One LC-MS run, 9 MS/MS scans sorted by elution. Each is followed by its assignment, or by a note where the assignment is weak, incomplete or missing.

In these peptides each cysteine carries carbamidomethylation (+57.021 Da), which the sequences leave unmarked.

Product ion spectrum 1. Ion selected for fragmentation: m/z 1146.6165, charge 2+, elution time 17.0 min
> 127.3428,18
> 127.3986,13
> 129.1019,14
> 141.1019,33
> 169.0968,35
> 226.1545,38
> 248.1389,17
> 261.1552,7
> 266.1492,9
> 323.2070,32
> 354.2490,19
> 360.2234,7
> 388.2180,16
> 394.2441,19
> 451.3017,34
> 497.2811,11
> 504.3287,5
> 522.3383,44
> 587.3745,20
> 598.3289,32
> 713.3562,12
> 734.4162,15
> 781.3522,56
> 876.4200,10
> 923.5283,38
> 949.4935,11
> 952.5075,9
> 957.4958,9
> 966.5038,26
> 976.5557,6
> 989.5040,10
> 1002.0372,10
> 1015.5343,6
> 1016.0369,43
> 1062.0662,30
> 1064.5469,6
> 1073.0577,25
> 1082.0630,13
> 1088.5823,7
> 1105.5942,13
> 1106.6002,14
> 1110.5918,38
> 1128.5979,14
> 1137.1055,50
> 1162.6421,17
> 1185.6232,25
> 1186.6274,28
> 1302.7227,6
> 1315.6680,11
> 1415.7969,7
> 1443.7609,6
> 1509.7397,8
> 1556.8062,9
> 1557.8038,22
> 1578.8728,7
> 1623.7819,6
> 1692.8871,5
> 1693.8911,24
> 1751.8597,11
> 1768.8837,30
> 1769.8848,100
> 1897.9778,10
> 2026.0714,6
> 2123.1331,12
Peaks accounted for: 1769.8848 y15+, 1137.1055 precursor-H2O++, 522.3383 b5+, 1016.0369 b18++, 226.1545 int. PK, 1110.5918 y19++, 169.0968 b2+, 451.3017 int. PPKK, 141.1019 a2+, 598.3289 y5+, 323.2070 int. PPK, 1062.0662 y18++, 1186.6274 b11-NH3+, 966.5038 b17++, 1073.0577 b19++, 1185.6232 y10+, 1693.8911 b15+, 1557.8038 y13+, 394.2441 b4+, 354.2490 int. PKK, 248.1389 b3-H2O+, 734.4162 b7+, 129.1019 y1-H2O+, 1106.6002 b10+, 2123.1331 y18+, 713.3562 y6+, 949.4935 y16++, 497.2811 y4+, 1751.8597 y15-H2O+, 876.4200 y7+, 1897.9778 y16+, 989.5040 y8+, 957.4958 b17-H2O++, 266.1492 b3+, 1415.7969 b13+, 1578.8728 b14+, 1088.5823 y9+, 261.1552 y2+, 360.2234 y3+, 2026.0714 y17+, 1302.7227 b12+, 1064.5469 b19-NH3++, 504.3287 b5-H2O+
Ranking: {"APPKKPDN(+0.98)KEPVLYDTHVNK via the M+1 peak": "highly likely", "APPKKPDNKEPVLYDTHVNK via the M+2 peak": "less likely"}
Either deamidation, or the instrument picked a heavier isotope.
Calculated monoisotopic mass: 2290.1957 Da

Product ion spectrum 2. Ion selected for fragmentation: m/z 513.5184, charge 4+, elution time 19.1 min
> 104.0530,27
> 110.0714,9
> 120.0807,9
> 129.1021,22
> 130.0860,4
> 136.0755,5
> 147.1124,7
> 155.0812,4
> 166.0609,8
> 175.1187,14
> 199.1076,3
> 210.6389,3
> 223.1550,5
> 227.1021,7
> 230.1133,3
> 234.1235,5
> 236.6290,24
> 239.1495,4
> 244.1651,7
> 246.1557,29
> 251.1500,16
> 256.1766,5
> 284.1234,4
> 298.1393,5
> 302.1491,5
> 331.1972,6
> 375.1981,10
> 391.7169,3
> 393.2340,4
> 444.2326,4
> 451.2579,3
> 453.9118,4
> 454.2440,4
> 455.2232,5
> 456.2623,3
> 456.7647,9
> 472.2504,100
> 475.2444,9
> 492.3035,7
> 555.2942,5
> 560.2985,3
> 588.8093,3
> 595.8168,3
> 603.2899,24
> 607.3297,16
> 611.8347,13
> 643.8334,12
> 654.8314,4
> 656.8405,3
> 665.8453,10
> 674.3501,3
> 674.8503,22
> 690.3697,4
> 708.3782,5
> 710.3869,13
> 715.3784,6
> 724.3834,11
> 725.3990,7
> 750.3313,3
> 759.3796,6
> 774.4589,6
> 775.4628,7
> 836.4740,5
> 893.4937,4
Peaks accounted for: 472.2504 y4+, 246.1557 y2+, 104.0530 imm. M, 236.6290 y4++, 603.2899 y5+, 674.8503 b13++, 607.3297 b5+, 175.1187 y1+, 724.3834 b14++, 375.1981 y3+, 665.8453 b13-H2O++, 110.0714 imm. H, 120.0807 b2-NH3++, 227.1021 int. PE, 492.3035 b4+, 759.3796 y7+, 715.3784 b14-H2O++, 298.1393 int. PEA, 455.2232 y4-NH3+, 708.3782 b6+, 302.1491 y5++, 836.4740 b7+, 256.1766 b2+, 454.2440 y4-H2O+, 239.1495 b2-NH3+, 284.1234 int. GPE, 893.4937 b8+, 393.2340 b3+, 690.3697 b6-H2O+, 155.0812 int. GP, 230.1133 int. ATG, 199.1076 int. PE-CO, 595.8168 b11++, 560.2985 b10++
Ranking: {"VRHVDTKGPEATGVMPEAR via the M+1 peak": "almost certain"}
Calculated monoisotopic mass: 2049.0426 Da
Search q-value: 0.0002

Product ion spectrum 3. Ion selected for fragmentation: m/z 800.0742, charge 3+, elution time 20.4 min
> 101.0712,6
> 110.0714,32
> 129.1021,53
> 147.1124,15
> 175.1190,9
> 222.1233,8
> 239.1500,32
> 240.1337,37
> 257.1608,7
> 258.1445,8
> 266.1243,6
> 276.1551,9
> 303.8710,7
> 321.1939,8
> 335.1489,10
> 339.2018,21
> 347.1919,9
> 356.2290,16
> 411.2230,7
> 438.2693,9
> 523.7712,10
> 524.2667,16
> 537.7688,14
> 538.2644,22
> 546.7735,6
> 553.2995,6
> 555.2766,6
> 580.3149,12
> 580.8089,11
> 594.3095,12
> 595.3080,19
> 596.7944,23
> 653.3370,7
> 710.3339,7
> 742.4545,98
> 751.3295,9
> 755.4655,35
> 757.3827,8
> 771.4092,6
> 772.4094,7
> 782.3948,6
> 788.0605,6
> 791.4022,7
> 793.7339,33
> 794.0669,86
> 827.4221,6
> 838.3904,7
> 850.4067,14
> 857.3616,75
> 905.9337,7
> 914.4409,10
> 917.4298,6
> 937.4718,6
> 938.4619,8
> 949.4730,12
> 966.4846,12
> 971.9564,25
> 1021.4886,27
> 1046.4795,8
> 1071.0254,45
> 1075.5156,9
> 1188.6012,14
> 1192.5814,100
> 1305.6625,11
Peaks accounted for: 1192.5814 y10+, 794.0669 precursor-NH3+++, 129.1021 y1-H2O+, 1071.0254 y18++, 240.1337 b2-NH3+, 793.7339 precursor-H2O+++, 239.1500 b2-H2O+, 110.0714 imm. H, 1021.4886 y17++, 971.9564 y16++, 596.7944 y10++, 538.2644 b9-NH3++, 339.2018 b3-NH3+, 595.3080 y5+, 356.2290 b3+, 147.1124 y1+, 537.7688 b9-H2O++, 1188.6012 b10-NH3+, 850.4067 y14++, 966.4846 y8+, 594.3095 b10-H2O++, 1305.6625 y11+, 914.4409 y15++, 347.1919 y3+, 1075.5156 b9-NH3+, 438.2693 b4-NH3+, 276.1551 y2+, 938.4619 b8-NH3+, 258.1445 y2-H2O+, 838.3904 y7+, 653.3370 y11++, 710.3339 y6+, 257.1608 b2+, 905.9337 y15-NH3++, 266.1243 int. QH, 101.0712 a1+, 771.4092 b13-H2O++, 553.2995 b5-NH3+, 827.4221 b7+, 546.7735 b9++, 937.4718 b8-H2O+
Ranking: {"QKVVDQEQHLPEKQDTFAEK via the M+1 peak": "almost certain"}
Calculated monoisotopic mass: 2396.1972 Da
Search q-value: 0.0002

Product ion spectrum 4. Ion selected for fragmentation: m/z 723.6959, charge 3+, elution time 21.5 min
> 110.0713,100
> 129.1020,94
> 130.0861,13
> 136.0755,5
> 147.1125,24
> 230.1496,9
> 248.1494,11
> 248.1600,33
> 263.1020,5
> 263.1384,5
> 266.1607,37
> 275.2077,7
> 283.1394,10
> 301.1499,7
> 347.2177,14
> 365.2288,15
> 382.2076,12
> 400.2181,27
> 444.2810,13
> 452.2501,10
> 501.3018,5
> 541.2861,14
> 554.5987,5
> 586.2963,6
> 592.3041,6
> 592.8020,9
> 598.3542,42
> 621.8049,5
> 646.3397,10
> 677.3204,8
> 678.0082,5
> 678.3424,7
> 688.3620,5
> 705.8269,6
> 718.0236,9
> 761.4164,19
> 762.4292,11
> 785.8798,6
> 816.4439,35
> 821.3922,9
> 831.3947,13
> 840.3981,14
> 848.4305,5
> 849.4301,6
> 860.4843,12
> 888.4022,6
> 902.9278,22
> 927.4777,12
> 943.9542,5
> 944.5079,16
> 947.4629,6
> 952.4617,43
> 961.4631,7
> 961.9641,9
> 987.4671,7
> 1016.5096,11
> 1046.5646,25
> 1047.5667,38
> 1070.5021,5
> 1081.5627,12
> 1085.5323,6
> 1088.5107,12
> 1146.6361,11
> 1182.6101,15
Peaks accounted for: 110.0713 imm. H, 129.1020 y1-H2O+, 952.4617 y17++, 266.1607 b2+, 816.4439 y8+, 248.1600 y2+, 147.1125 y1+, 902.9278 y16++, 944.5079 y9+, 365.2288 b3+, 1182.6101 y11+, 541.2861 y10++, 347.2177 b3-H2O+, 444.2810 y4+, 130.0861 y1-NH3+, 1081.5627 y10+, 927.4777 y9-NH3+, 1088.5107 b9+, 1016.5096 y18++, 248.1494 b2-H2O+, 646.3397 y6+, 961.9641 b17++ isotope, 821.3922 y15++, 230.1496 y2-H2O+, 718.0236 precursor-NH3+++, 677.3204 b11++, 987.4671 b8+, 678.3424 y18+++ isotope, 961.4631 b17++, 888.4022 b7+, 705.8269 b12++, 785.8798 y14++, 943.9542 y17-NH3++, 1070.5021 b9-H2O+, 263.1384 int. VY, 136.0755 imm. Y, 678.0082 y18+++
Ranking: {"HKVYACEVTHQGLSS(+27.99)PVTK": "about even", "HKVYACEVTHQGLS(+27.99)SPVTK": "about even"}
The site of the modification is ambiguous.

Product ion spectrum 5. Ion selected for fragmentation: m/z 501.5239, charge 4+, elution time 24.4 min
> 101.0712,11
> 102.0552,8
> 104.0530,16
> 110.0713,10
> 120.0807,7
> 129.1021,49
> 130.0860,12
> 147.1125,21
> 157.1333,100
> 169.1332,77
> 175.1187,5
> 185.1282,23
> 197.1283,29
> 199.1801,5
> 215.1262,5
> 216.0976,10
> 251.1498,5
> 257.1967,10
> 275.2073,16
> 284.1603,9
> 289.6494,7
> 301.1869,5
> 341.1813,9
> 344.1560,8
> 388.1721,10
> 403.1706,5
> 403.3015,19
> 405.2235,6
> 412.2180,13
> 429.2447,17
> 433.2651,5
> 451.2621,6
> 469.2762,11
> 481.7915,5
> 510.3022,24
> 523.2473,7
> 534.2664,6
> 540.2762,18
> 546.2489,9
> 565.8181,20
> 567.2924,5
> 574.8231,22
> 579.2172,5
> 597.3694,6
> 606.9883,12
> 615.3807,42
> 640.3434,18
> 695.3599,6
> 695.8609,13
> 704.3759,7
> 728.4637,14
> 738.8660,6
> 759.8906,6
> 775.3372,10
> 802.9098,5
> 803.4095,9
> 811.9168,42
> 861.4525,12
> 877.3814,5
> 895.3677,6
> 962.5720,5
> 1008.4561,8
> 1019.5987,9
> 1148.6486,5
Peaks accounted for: 157.1333 a2+, 169.1332 int. PV-CO, 129.1021 y1-H2O+, 615.3807 y5+, 811.9168 y14++, 197.1283 int. PV, 510.3022 y9++, 185.1282 b2+, 574.8231 y10++, 147.1125 y1+, 565.8181 y10-H2O++, 403.3015 y3+, 540.2762 int. PVSQQ, 640.3434 y11++, 104.0530 imm. M, 275.2073 y2+, 728.4637 y6+, 412.2180 int. PVSQ, 695.8609 y12-NH3++, 606.9883 y16+++, 861.4525 y15++, 130.0860 y1-NH3+, 469.2762 int. PN(+0.98)KK, 101.0712 imm. Q, 216.0976 int. SQ, 257.1967 y2-H2O+, 110.0713 imm. H, 284.1603 int. PVS, 341.1813 int. PN(+0.98)K, 803.4095 y14-NH3++, 1019.5987 y9+, 344.1560 int. SQQ, 102.0552 imm. E, 704.3759 y12++, 405.2235 int. GPHL, 759.8906 y13-NH3++, 251.1498 int. HL, 433.2651 y7++, 802.9098 y14-H2O++, 481.7915 y8++, 1148.6486 y10+, 962.5720 y8+
Ranking: {"AIPVSQQMEGPHLPN(+0.98)KKK": "almost certain"}
Calculated monoisotopic mass: 2002.0670 Da
Precursor error: -0.2 ppm
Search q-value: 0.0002

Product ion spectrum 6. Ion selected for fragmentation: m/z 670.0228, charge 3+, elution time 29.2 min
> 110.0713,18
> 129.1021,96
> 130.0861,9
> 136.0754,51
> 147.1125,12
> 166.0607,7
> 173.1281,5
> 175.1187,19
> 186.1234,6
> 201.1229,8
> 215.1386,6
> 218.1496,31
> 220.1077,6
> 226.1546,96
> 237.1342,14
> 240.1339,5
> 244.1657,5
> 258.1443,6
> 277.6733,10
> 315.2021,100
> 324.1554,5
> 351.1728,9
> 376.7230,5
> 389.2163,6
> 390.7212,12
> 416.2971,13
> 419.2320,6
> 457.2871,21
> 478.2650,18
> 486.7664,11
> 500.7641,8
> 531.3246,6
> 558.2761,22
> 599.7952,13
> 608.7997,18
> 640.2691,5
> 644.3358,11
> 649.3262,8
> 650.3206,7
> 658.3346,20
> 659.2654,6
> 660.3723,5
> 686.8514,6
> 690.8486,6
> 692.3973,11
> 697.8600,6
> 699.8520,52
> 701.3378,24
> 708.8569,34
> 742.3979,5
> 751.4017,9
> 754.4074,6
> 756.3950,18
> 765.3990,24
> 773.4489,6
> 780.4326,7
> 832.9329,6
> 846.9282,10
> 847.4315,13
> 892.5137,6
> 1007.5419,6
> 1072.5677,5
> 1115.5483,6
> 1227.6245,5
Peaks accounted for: 315.2021 y3+, 226.1546 int. KP, 699.8520 b13-H2O++, 136.0754 imm. Y, 708.8569 b13++, 218.1496 y2+, 765.3990 b14++, 558.2761 b10++, 457.2871 b4+, 658.3346 b12++, 608.7997 b11++, 478.2650 y4+, 756.3950 b14-H2O++, 847.4315 b15++ isotope, 599.7952 b11-H2O++, 390.7212 b7++, 692.3973 y6+, 277.6733 b5++, 846.9282 b15++, 500.7641 b9++, 649.3262 b12-H2O++, 201.1229 y2-NH3+, 780.4326 b7+, 1007.5419 y9+, 419.2320 b8++, 773.4489 y7-H2O+, 1115.5483 b10+, 659.2654 int. PPEGYD, 215.1386 int. TL, 892.5137 y8+, 389.2163 int. YPK, 1227.6245 y11+, 324.1554 int. PPE
Ranking: {"ARTKPPEGYDTVTLYPKA via the M+1 peak": "almost certain"}
Calculated monoisotopic mass: 2006.0473 Da
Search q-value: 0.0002

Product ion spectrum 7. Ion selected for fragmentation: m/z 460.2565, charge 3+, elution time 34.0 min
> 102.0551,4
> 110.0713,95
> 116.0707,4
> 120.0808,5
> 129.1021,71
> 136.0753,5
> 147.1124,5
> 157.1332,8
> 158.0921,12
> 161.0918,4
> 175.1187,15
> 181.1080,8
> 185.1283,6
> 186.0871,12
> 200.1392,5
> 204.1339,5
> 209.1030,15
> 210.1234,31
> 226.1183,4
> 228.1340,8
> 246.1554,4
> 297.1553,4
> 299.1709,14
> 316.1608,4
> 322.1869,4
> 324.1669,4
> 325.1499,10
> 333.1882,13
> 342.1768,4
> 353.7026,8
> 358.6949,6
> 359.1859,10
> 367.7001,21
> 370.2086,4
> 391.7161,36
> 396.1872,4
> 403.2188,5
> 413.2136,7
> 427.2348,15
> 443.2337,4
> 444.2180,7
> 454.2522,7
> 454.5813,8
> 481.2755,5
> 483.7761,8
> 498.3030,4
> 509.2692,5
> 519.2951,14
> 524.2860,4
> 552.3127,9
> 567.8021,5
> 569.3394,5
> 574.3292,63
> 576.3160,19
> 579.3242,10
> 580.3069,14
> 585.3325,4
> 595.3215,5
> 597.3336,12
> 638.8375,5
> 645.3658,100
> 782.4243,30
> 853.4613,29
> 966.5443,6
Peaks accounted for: 645.3658 y6+, 110.0713 imm. H, 574.3292 y5+, 391.7161 y7++, 210.1234 b2-H2O+, 782.4243 y7+, 853.4613 y8+, 367.7001 b7++, 576.3160 y11++, 175.1187 y1+, 427.2348 y8++, 209.1030 int. AH, 519.2951 y10++, 299.1709 b6++, 580.3069 b6-NH3+, 333.1882 y3+, 597.3336 b6+, 186.0871 int. NA, 158.0921 y1-NH3+, 325.1499 b3-NH3+, 579.3242 b6-H2O+, 359.1859 b7-NH3++, 483.7761 y9++, 157.1332 int. AL-CO, 228.1340 b2+, 181.1080 int. AH-CO, 454.5813 precursor-NH3+++, 454.2522 precursor-H2O+++, 444.2180 y4-NH3+, 413.2136 b4+, 358.6949 b7-H2O++, 966.5443 y9+, 185.1283 int. AL, 569.3394 a6+, 403.2188 b8++, 567.8021 y11-NH3++, 509.2692 b5-NH3+, 200.1392 a2+, 322.1869 int. LAH, 370.2086 int. NALA, 443.2337 y4-H2O+, 316.1608 y3-NH3+, 246.1554 y2+, 396.1872 b4-NH3+, 324.1669 b3-H2O+, 342.1768 b3+
Ranking: {"(+27.99)-AKNALAHALQSAR": "highly likely"}
Calculated monoisotopic mass: 1377.7477 Da
Precursor error: -0.0 ppm
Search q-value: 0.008

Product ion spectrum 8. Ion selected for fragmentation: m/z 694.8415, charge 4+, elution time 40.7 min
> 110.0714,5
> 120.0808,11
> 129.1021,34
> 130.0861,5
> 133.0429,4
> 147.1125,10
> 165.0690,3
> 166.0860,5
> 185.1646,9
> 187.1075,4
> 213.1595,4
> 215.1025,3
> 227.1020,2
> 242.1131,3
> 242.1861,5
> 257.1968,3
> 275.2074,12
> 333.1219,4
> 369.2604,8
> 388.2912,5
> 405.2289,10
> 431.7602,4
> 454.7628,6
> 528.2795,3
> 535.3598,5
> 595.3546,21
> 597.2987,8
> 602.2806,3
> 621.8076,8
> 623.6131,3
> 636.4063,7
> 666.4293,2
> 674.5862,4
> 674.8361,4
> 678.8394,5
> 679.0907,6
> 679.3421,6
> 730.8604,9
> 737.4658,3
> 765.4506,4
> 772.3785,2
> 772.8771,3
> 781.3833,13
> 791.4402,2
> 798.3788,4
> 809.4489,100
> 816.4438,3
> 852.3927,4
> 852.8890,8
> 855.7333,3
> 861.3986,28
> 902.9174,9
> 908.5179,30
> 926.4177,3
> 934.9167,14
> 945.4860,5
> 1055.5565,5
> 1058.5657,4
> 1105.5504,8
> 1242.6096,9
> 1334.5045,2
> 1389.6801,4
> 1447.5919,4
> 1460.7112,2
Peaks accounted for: 809.4489 b7+, 129.1021 y1-H2O+, 908.5179 b8+, 861.3986 y14++, 595.3546 b5+, 934.9167 y15++, 781.3833 y13++, 275.2074 y2+, 120.0808 imm. F, 405.2289 b7++, 147.1125 y1+, 1242.6096 y10+, 185.1646 a2+, 902.9174 y15-CH4SO++, 730.8604 y12++, 852.8890 y14-NH3++, 621.8076 y10++, 1105.5504 y9+, 369.2604 b3+, 636.4063 y5+, 679.0907 precursor-CH4SO++++ isotope, 679.3421 precursor-CH4SO++++ 2nd isotope, 454.7628 b8++, 130.0861 y1-NH3+, 1055.5565 b9+, 535.3598 y4+, 110.0714 imm. H, 242.1861 int. LK, 388.2912 y3+, 678.8394 precursor-CH4SO++++, 1389.6801 y11+, 187.1075 int. VD-CO, 852.3927 y14-H2O++, 213.1595 b2+, 133.0429 imm. C(cam), 765.4506 y6+, 333.1219 int. CTA, 623.6131 y15+++, 528.2795 b9++, 772.8771 y13-NH3++, 257.1968 y2-H2O+, 215.1025 int. VD, 791.4402 b7-H2O+, 772.3785 y13-H2O++, 227.1020 int. PE, 1460.7112 y12+
Ranking: {"LVRPEVDVM(+15.99)CTAFHD(-18.01)NEETFLKK": "more likely than not", "LVRPEVDVM(+15.99)CTAFHDNE(-18.01)ETFLKK": "less likely"}
The site of the modification is ambiguous.

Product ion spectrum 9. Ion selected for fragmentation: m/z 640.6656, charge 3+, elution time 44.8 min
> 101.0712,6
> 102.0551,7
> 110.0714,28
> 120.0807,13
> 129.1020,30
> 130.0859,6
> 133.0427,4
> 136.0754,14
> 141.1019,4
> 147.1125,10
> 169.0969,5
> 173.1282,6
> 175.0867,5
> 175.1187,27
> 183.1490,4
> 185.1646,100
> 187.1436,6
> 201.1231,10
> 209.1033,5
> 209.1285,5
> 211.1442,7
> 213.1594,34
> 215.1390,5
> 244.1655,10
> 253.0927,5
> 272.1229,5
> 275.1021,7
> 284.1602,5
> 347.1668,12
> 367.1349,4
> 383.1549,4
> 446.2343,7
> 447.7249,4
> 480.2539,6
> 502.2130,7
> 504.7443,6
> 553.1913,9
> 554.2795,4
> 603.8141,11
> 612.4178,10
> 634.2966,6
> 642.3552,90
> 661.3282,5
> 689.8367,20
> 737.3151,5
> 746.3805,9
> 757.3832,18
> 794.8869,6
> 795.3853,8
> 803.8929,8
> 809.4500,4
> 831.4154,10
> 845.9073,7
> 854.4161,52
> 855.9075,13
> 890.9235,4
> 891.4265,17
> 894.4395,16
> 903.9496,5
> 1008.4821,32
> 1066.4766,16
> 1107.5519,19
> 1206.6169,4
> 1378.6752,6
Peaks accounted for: 185.1646 a2+, 642.3552 y6+, 854.4161 y16++, 213.1594 b2+, 1008.4821 y9+, 110.0714 imm. H, 175.1187 y1+, 689.8367 y13++, 1107.5519 y10+, 757.3832 y7+, 894.4395 y8+, 347.1668 y3+, 603.8141 y11++, 201.1231 int. VT, 746.3805 y14++, 803.8929 y15++, 795.3853 y15-NH3++, 446.2343 y4+, 845.9073 y16-NH3++, 794.8869 y15-H2O++, 1378.6752 y13+, 173.1282 int. VT-CO, 504.7443 y9++, 272.1229 int. GDV, 903.9496 y17++, 253.0927 int. HD, 661.3282 y12++, 1206.6169 y11+, 447.7249 y8++, 554.2795 y10++, 367.1349 int. NHD
Ranking: {"LVTS(+27.99)IGDVVNHDPVVGDR": "highly likely"}
Calculated monoisotopic mass: 1918.9749 Da
Precursor error: +0.1 ppm
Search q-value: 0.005

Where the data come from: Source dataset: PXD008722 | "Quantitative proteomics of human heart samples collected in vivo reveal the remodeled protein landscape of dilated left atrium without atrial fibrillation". Taxon: Homo sapiens. The sample: material: right atrium biopsy; clinical group: mitral valve regurgitation; fraction: 3. Peptides were produced with trypsin as the protease. Recorded with HCD fragmentation (instrument: Q Exactive).